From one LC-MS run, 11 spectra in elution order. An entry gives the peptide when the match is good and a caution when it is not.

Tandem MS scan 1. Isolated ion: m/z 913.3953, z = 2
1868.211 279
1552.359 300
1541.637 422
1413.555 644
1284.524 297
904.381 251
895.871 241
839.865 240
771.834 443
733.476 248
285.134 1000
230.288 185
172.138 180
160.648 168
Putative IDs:
* FHKEETEC[Carbamidomethyl]DE[Methyl]NFAR (very low, 10%)
* FHKEE[Methyl]TEC[Carbamidomethyl]DENFAR (very low, 10%)
* FHKEETE[Methyl]C[Carbamidomethyl]DENFAR (very low, 10%)
* FHKEETEC[Carbamidomethyl]D[Methyl]ENFAR (very low, 10%)
* something else (low, 60%)
Neutral mass: 1824.776 Da
Peak assignments under the best match:
1868.211 279 [none]
1552.359 300 [none]
1541.637 422 [y12]
1413.555 644 [y11]
1284.524 297 [y10]
904.381 251 [precursor-H2O²⁺]
895.871 241 [none]
839.865 240 [y13²⁺]
771.834 443 [none]
733.476 248 [none]
285.134 1000 [b2]
230.288 185 [none]
172.138 180 [none]
160.648 168 [none]

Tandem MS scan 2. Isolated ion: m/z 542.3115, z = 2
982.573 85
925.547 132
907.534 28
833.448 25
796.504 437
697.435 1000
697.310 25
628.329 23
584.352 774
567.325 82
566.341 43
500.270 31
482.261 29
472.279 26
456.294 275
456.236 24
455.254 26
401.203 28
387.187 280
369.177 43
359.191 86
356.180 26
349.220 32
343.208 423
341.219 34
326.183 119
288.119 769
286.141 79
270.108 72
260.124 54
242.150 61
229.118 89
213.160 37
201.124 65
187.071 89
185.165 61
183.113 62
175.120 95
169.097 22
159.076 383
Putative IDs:
* TGQ[Deamidated]VIQIPAR (very high, 99%)
Elemental formula: C47H82N14O15 | Calculated monoisotopic mass: 1082.6084 Da | Mass error: +0.0 ppm | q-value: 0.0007 | Protein match: HU family DNA-binding protein (ENJ61_09085, A0A7C5QMK4) | Neutral mass: 1082.608 Da
Peak assignments:
982.573 85 [y9]
925.547 132 [y8]
907.534 28 [none]
833.448 25 [none]
796.504 437 [y7]
697.435 1000 [y6]
697.310 25 [none]
628.329 23 [b6]
584.352 774 [y5]
567.325 82 [y5-NH3]
566.341 43 [none]
500.270 31 [b5]
482.261 29 [b5-H2O]
472.279 26 [a5]
456.294 275 [y4]
456.236 24 [none]
455.254 26 [none]
401.203 28 [none]
387.187 280 [b4]
369.177 43 [b4-H2O]
359.191 86 [a4]
356.180 26 [none]
349.220 32 [y6²⁺]
343.208 423 [y3]
341.219 34 [internal VIQ]
326.183 119 [y3-NH3]
288.119 769 [b3]
286.141 79 [internal GQ[Deamidated]V]
270.108 72 [b3-H2O]
260.124 54 [a3]
242.150 61 [internal IQ]
229.118 89 [internal Q[Deamidated]V]
213.160 37 [internal VI]
201.124 65 [internal Q[Deamidated]V-CO]
187.071 89 [internal GQ[Deamidated]]
185.165 61 [internal VI-CO]
183.113 62 [none]
175.120 95 [y1]
169.097 22 [internal PA]
159.076 383 [b2]

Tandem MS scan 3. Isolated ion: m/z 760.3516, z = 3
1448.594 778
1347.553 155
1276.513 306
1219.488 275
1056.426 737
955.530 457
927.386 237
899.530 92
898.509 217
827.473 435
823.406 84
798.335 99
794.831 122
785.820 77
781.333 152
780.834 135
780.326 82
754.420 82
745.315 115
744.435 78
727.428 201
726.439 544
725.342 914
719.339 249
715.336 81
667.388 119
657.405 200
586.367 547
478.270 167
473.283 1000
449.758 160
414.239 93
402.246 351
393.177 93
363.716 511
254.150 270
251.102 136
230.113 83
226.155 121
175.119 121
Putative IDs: no peptide assigned
Neutral mass: 2278.033 Da

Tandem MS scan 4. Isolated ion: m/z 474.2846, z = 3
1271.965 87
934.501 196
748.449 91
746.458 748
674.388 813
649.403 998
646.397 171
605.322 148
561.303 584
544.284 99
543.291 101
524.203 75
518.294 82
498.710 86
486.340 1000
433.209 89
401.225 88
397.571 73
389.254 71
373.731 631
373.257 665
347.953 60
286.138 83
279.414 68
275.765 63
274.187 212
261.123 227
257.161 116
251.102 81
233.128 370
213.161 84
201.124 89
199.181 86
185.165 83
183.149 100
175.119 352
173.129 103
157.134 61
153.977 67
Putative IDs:
* KFLGDIPYIVVR at M+1 (very high, 99%)
Elemental formula: C69H110N16O16 | Calculated monoisotopic mass: 1418.8286 Da | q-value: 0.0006 | Protein match: DNA repair protein RecN (recN, O66834) | Neutral mass: 1419.832 Da (M+1 peak)
Peak assignments:
1271.965 87 [none]
934.501 196 [b8]
748.449 91 [none]
746.458 748 [y6]
674.388 813 [b6]
649.403 998 [y5]
646.397 171 [none]
605.322 148 [none]
561.303 584 [b5]
544.284 99 [none]
543.291 101 [b5-H2O]
524.203 75 [none]
518.294 82 [none]
498.710 86 [none]
486.340 1000 [y4]
433.209 89 [internal FLGD]
401.225 88 [none]
397.571 73 [none]
389.254 71 [b3]
373.731 631 [y6²⁺]
373.257 665 [y3]
347.953 60 [none]
286.138 83 [internal LGD]
279.414 68 [none]
275.765 63 [none]
274.187 212 [y2]
261.123 227 [internal PY]
257.161 116 [y2-NH3]
251.102 81 [none]
233.128 370 [internal PY-CO]
213.161 84 [internal IV]
201.124 89 [none]
199.181 86 [none]
185.165 83 [internal IV-CO]
183.149 100 [none]
175.119 352 [y1]
173.129 103 [none]
157.134 61 [none]
153.977 67 [none]

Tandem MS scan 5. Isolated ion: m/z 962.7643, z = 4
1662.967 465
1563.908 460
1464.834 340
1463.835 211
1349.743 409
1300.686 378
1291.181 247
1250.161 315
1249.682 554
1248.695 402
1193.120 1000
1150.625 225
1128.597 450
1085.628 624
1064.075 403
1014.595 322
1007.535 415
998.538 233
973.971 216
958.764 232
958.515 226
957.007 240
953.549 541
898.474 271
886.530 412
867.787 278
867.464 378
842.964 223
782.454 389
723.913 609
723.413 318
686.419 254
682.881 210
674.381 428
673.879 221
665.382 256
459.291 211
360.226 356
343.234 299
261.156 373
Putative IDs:
* VYRPPIIYGDVSRPAPMTLEEITYAQSLTNKPVK at M+1 (high, 90%)
Elemental formula: C175H280N44O51S | Calculated monoisotopic mass: 3846.0390 Da | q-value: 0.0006 | Protein match: 5-methyltetrahydropteroyltriglutamate--homocysteine methyltransferase (metE, O67606) | Neutral mass: 3847.028 Da (M+1 peak)
Peak assignments:
1662.967 465 [none]
1563.908 460 [none]
1464.834 340 [none]
1463.835 211 [none]
1349.743 409 [y12]
1300.686 378 [none]
1291.181 247 [b23-H2O²⁺]
1250.161 315 [none]
1249.682 554 [none]
1248.695 402 [y11]
1193.120 1000 [b21²⁺]
1150.625 225 [none]
1128.597 450 [b20²⁺]
1085.628 624 [y10]
1064.075 403 [b19²⁺]
1014.595 322 [y9]
1007.535 415 [b18²⁺]
998.538 233 [none]
973.971 216 [none]
958.764 232 [none]
958.515 226 [none]
957.007 240 [b17²⁺]
953.549 541 [none]
898.474 271 [none]
886.530 412 [y8]
867.787 278 [none]
867.464 378 [none]
842.964 223 [b15²⁺]
782.454 389 [none]
723.913 609 [none]
723.413 318 [none]
686.419 254 [y6]
682.881 210 [none]
674.381 428 [none]
673.879 221 [none]
665.382 256 [none]
459.291 211 [none]
360.226 356 [none]
343.234 299 [y3]
261.156 373 [none]

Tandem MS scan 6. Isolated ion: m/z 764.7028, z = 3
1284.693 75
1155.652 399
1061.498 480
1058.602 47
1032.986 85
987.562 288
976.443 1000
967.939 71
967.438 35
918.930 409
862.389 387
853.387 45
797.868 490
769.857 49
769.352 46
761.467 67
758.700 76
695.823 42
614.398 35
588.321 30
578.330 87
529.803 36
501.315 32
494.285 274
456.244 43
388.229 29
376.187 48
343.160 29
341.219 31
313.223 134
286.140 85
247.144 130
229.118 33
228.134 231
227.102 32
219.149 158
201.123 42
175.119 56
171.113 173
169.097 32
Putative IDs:
* GLGIDLEGFQC[Propionamide]ELEEQRER (moderate, 65%)
* something else (very low, 35%)
Neutral mass: 2291.087 Da
Peak assignments:
1284.693 75 [none]
1155.652 399 [none]
1061.498 480 [y17²⁺]
1058.602 47 [none]
1032.986 85 [y16²⁺]
987.562 288 [none]
976.443 1000 [y15²⁺]
967.939 71 [y15-NH3²⁺]
967.438 35 [y15-H2O²⁺]
918.930 409 [y14²⁺]
862.389 387 [y13²⁺]
853.387 45 [y13-H2O²⁺]
797.868 490 [y12²⁺]
769.857 49 [y11²⁺+i]
769.352 46 [y11²⁺]
761.467 67 [none]
758.700 76 [precursor-H2O³⁺]
695.823 42 [y10²⁺]
614.398 35 [none]
588.321 30 [y4]
578.330 87 [none]
529.803 36 [none]
501.315 32 [none]
494.285 274 [none]
456.244 43 [b5]
388.229 29 [none]
376.187 48 [none]
343.160 29 [none]
341.219 31 [b4]
313.223 134 [a4]
286.140 85 [internal GID]
247.144 130 [none]
229.118 33 [internal ID]
228.134 231 [b3]
227.102 32 [none]
219.149 158 [none]
201.123 42 [internal ID-CO]
175.119 56 [y1]
171.113 173 [b2]
169.097 32 [none]

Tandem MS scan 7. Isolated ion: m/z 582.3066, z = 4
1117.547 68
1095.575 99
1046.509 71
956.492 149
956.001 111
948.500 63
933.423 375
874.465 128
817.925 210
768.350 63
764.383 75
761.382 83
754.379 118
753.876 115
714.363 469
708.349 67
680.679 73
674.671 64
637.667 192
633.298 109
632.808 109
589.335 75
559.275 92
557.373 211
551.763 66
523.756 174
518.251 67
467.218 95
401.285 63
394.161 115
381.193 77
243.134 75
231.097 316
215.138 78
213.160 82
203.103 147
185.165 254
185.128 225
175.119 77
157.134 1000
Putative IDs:
* AITEYLKEIFAIGDKDGENAK at M+1 (very high, 99%)
Elemental formula: C104H165N25O35 | Calculated monoisotopic mass: 2324.1900 Da | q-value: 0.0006 | Protein match: DNA-directed RNA polymerase subunit beta (rpoB, O67762) | Neutral mass: 2325.197 Da (M+1 peak)
Peak assignments:
1117.547 68 [y11]
1095.575 99 [none]
1046.509 71 [y10]
956.492 149 [none]
956.001 111 [y17²⁺]
948.500 63 [b8]
933.423 375 [y9]
874.465 128 [y16²⁺]
817.925 210 [y15²⁺]
768.350 63 [none]
764.383 75 [none]
761.382 83 [y7]
754.379 118 [y14²⁺+i]
753.876 115 [y14²⁺]
714.363 469 [y19³⁺]
708.349 67 [none]
680.679 73 [y18³⁺]
674.671 64 [none]
637.667 192 [y17³⁺]
633.298 109 [none]
632.808 109 [y12²⁺]
589.335 75 [none]
559.275 92 [y11²⁺]
557.373 211 [none]
551.763 66 [none]
523.756 174 [y10²⁺]
518.251 67 [y5]
467.218 95 [y9²⁺]
401.285 63 [none]
394.161 115 [internal TEY]
381.193 77 [y7²⁺]
243.134 75 [internal EI]
231.097 316 [internal TE]
215.138 78 [internal IT]
213.160 82 [none]
203.103 147 [internal TE-CO]
185.165 254 [none]
185.128 225 [b2]
175.119 77 [none]
157.134 1000 [a2]

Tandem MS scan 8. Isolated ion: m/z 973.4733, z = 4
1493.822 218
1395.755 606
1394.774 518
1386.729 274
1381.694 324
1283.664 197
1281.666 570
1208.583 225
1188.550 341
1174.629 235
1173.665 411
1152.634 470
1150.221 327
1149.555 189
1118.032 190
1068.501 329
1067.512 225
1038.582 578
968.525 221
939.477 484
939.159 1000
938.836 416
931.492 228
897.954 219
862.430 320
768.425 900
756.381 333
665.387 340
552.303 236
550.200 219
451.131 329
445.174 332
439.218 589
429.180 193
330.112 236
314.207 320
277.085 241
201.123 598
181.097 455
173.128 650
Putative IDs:
* SIIAFC[Carbamidomethyl]AIC[Carbamidomethyl]PHQLSYPTPDYSFINYYPPDKPSK at M+1 (low, 60%)
* something else (low, 40%)
Neutral mass: 3889.864 Da (M+1 peak)
Peak assignments:
1493.822 218 [none]
1395.755 606 [none]
1394.774 518 [none]
1386.729 274 [none]
1381.694 324 [none]
1283.664 197 [none]
1281.666 570 [none]
1208.583 225 [y10]
1188.550 341 [none]
1174.629 235 [none]
1173.665 411 [none]
1152.634 470 [none]
1150.221 327 [none]
1149.555 189 [none]
1118.032 190 [none]
1068.501 329 [none]
1067.512 225 [none]
1038.582 578 [none]
968.525 221 [none]
939.477 484 [none]
939.159 1000 [none]
938.836 416 [none]
931.492 228 [y8]
897.954 219 [none]
862.430 320 [none]
768.425 900 [y7]
756.381 333 [b13²⁺]
665.387 340 [none]
552.303 236 [none]
550.200 219 [none]
451.131 329 [none]
445.174 332 [none]
439.218 589 [none]
429.180 193 [none]
330.112 236 [none]
314.207 320 [b3]
277.085 241 [none]
201.123 598 [b2]
181.097 455 [none]
173.128 650 [a2]

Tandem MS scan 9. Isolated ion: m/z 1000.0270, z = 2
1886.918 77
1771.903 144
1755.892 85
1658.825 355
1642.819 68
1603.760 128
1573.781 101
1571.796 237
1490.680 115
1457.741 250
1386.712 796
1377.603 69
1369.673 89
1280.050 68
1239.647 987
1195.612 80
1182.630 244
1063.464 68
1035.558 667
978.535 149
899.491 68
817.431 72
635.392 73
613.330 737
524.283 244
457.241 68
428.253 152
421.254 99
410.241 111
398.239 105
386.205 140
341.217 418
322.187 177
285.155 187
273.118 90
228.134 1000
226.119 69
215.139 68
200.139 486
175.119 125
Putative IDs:
* [Carbamidomethyl]-VALSNAFGFGGTNATLVFR (moderate, 75%)
* something else (very low, 25%)
Neutral mass: 1998.039 Da
Peak assignments:
1886.918 77 [none]
1771.903 144 [y17]
1755.892 85 [none]
1658.825 355 [y16]
1642.819 68 [none]
1603.760 128 [none]
1573.781 101 [none]
1571.796 237 [y15]
1490.680 115 [none]
1457.741 250 [y14]
1386.712 796 [y13]
1377.603 69 [none]
1369.673 89 [none]
1280.050 68 [none]
1239.647 987 [y12]
1195.612 80 [none]
1182.630 244 [y11]
1063.464 68 [none]
1035.558 667 [y10]
978.535 149 [y9]
899.491 68 [none]
817.431 72 [none]
635.392 73 [y5]
613.330 737 [b6]
524.283 244 [b5-H2O]
457.241 68 [none]
428.253 152 [b4]
421.254 99 [y3]
410.241 111 [b4-H2O]
398.239 105 [none]
386.205 140 [internal ALSN]
341.217 418 [b3]
322.187 177 [y2]
285.155 187 [none]
273.118 90 [internal SNA]
228.134 1000 [b2]
226.119 69 [none]
215.139 68 [internal TL]
200.139 486 [a2]
175.119 125 [y1]

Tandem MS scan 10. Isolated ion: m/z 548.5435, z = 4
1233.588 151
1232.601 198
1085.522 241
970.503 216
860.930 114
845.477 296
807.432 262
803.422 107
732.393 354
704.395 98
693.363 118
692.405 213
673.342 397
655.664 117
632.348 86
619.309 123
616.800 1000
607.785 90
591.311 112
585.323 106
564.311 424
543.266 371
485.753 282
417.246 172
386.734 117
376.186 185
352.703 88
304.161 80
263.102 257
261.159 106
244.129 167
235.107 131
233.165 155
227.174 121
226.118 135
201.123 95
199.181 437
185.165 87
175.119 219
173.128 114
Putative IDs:
* LLDKDFLIFDYDKFLER at M+1 (very high, 99%)
Elemental formula: C105H156N22O29 | Calculated monoisotopic mass: 2189.1409 Da | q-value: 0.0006 | Protein match: Damage-control phosphatase ARMT1-like metal-binding domain-containing protein (aq_893, O67042) | Neutral mass: 2190.145 Da (M+1 peak)
Peak assignments:
1233.588 151 [none]
1232.601 198 [y9]
1085.522 241 [y8]
970.503 216 [y7]
860.930 114 [y13²⁺]
845.477 296 [b7]
807.432 262 [y6]
803.422 107 [y12²⁺]
732.393 354 [b6]
704.395 98 [a6]
693.363 118 [none]
692.405 213 [y5]
673.342 397 [y10²⁺]
655.664 117 [none]
632.348 86 [none]
619.309 123 [none]
616.800 1000 [y9²⁺]
607.785 90 [y9-H2O²⁺]
591.311 112 [none]
585.323 106 [b5]
564.311 424 [y4]
543.266 371 [y8²⁺]
485.753 282 [y7²⁺]
417.246 172 [y3]
386.734 117 [none]
376.186 185 [internal DFL]
352.703 88 [none]
304.161 80 [y2]
263.102 257 [internal DF]
261.159 106 [internal FL]
244.129 167 [internal DK]
235.107 131 [internal DF-CO]
233.165 155 [internal FL-CO]
227.174 121 [b2]
226.118 135 [none]
201.123 95 [none]
199.181 437 [a2]
185.165 87 [none]
175.119 219 [y1]
173.128 114 [none]

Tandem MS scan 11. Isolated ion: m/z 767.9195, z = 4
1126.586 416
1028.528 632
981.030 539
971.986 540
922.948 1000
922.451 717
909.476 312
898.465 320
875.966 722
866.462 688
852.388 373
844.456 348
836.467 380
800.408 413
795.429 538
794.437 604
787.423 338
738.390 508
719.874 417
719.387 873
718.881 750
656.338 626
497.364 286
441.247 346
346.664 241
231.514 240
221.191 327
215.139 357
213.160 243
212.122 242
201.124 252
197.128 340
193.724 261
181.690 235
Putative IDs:
* FKEGIPIYIHEFIYPLLQAYDSVAIK at M+1 (low, 60%)
* something else (low, 40%)
Neutral mass: 3067.649 Da (M+1 peak)
Peak assignments:
1126.586 416 [none]
1028.528 632 [none]
981.030 539 [b16²⁺]
971.986 540 [none]
922.948 1000 [none]
922.451 717 [none]
909.476 312 [none]
898.465 320 [none]
875.966 722 [b14²⁺]
866.462 688 [y8]
852.388 373 [none]
844.456 348 [none]
836.467 380 [none]
800.408 413 [none]
795.429 538 [y7]
794.437 604 [b13²⁺]
787.423 338 [none]
738.390 508 [none]
719.874 417 [none]
719.387 873 [none]
718.881 750 [none]
656.338 626 [none]
497.364 286 [none]
441.247 346 [none]
346.664 241 [none]
231.514 240 [none]
221.191 327 [none]
215.139 357 [none]
213.160 243 [none]
212.122 242 [none]
201.124 252 [none]
197.128 340 [none]
193.724 261 [none]
181.690 235 [none]

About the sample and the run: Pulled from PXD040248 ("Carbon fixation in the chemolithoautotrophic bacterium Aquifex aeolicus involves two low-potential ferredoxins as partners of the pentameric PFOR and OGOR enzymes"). The specimen is from Aquifex aeolicus. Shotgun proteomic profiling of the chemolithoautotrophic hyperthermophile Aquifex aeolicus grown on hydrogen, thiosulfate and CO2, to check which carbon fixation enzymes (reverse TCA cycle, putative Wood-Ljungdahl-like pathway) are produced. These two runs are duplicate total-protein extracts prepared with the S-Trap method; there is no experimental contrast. Proteolysis was carried out with trypsin. Instrument used: Q Exactive. Fragmentation used: HCD.